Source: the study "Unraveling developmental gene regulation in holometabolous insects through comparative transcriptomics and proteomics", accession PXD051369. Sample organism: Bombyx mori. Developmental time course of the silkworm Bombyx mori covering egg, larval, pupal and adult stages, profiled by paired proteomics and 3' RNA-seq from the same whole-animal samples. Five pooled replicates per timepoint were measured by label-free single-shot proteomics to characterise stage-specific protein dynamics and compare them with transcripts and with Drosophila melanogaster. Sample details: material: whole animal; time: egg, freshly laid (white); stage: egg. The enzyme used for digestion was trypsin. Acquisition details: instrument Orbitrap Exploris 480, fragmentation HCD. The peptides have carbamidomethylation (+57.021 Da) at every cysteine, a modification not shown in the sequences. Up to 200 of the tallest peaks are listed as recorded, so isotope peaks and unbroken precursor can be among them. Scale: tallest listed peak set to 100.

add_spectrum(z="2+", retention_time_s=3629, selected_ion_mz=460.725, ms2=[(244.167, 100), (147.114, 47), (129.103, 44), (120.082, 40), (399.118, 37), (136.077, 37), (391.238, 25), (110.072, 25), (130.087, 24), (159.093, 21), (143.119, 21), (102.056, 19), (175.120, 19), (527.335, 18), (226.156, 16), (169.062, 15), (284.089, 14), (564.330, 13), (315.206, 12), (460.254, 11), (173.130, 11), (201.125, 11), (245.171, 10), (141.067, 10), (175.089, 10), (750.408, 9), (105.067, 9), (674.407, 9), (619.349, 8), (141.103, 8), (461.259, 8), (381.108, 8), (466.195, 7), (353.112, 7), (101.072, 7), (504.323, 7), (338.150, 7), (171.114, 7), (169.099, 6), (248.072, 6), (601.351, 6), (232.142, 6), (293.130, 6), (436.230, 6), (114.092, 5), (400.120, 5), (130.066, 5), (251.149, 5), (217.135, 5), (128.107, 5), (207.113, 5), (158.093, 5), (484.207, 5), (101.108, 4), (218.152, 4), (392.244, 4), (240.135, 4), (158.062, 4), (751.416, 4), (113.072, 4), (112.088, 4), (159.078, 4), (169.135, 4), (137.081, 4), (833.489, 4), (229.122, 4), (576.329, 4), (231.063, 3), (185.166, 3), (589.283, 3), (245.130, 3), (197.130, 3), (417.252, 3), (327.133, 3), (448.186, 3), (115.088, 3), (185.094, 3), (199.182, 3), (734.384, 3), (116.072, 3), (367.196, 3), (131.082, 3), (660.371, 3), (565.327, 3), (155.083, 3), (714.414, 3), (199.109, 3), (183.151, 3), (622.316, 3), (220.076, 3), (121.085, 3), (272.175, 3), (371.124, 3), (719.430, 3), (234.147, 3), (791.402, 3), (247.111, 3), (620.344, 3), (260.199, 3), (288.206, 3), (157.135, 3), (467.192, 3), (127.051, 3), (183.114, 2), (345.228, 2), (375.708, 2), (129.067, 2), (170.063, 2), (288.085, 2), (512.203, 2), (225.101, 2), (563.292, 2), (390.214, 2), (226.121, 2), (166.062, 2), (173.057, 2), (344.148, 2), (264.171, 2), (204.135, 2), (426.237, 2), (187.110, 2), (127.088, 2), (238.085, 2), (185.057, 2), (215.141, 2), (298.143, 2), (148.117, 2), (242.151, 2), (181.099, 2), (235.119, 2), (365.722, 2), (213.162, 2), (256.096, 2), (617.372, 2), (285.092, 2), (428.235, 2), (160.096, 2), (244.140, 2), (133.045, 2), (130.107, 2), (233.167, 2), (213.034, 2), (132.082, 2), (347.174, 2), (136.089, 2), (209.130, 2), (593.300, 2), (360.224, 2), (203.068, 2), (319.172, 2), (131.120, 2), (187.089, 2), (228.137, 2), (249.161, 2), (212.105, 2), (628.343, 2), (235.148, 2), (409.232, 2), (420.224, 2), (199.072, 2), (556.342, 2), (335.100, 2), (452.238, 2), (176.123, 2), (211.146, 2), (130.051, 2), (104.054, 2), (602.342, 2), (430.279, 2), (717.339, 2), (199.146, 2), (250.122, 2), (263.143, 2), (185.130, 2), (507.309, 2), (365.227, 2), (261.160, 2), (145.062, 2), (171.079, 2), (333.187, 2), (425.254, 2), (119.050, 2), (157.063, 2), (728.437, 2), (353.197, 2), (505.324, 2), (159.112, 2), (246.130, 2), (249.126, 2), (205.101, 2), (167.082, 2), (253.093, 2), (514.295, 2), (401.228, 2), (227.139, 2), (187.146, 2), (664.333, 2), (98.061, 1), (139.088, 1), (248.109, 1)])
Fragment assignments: y1 147.11, y2 244.17, y3 391.24, y4 504.32, y5 619.35, y6 734.38, y7 791.40, y1-H2O 129.10, y1-NH3 130.09, y2-H2O 226.16, y2-NH3 227.14, b2-H2O 169.06, b3-H2O 284.09, b4-H2O 399.12, b5-H2O 512.20, a1 102.06, a2 159.08, int(GDD) 288.09, int(DDL) 344.15, imm. K 101.11, imm. F 120.08, imm. F M+1 121.09, y1 M+1 148.12, y2 M+1 245.17, b3-H2O M+1 285.09, y3 M+1 392.24, b4-H2O M+1 400.12, y4 M+1 505.32
Candidate sequences:
* EGDDLFPK: 99%
Modified residues: none
Formula: C41H61N9O15
Monoisotopic mass: 919.4287 Da
Share of listed intensity explained: 39%
Backbone bonds with an ion: 7 of 7
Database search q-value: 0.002